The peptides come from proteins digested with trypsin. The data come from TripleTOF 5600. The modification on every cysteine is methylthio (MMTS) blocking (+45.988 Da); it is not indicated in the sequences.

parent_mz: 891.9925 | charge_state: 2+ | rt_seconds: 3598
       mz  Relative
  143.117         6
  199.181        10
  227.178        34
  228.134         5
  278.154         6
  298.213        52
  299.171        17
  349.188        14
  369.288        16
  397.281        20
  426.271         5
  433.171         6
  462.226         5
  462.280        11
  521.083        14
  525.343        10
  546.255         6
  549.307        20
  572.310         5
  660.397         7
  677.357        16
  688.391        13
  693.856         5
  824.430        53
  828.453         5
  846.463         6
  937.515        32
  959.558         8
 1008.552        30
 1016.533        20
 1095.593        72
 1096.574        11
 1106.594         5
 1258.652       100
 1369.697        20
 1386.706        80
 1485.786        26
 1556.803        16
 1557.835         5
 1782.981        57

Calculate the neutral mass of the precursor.
Mass (neutral) 1781.970 Da, computed as (m/z − 1.00728) × 2.

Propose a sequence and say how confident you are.
LLAVQYSALFQSLAMK (confidence 0.99)

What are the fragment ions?
278.154 is y2, 349.188 is y3, 462.280 is y4, 549.307 is y5, 677.357 is y6, 824.430 is y7, 937.515 is y8, 1008.552 is y9, 1095.593 is y10, 1258.652 is y11, 1386.706 is y12, 693.856 is y12(2+), 1485.786 is y13, 1556.803 is y14, 227.178 is b2, 298.213 is b3, 397.281 is b4, 525.343 is b5, 688.391 is b6, 846.463 is b8, 959.558 is b9, 1106.594 is b10, 1369.697 is y12-NH3, 828.453 is b8-H2O, 199.181 is a2, 369.288 is a4, 1782.981 is precursor, 228.134 is internal-VQ, 299.171 is internal-AVQ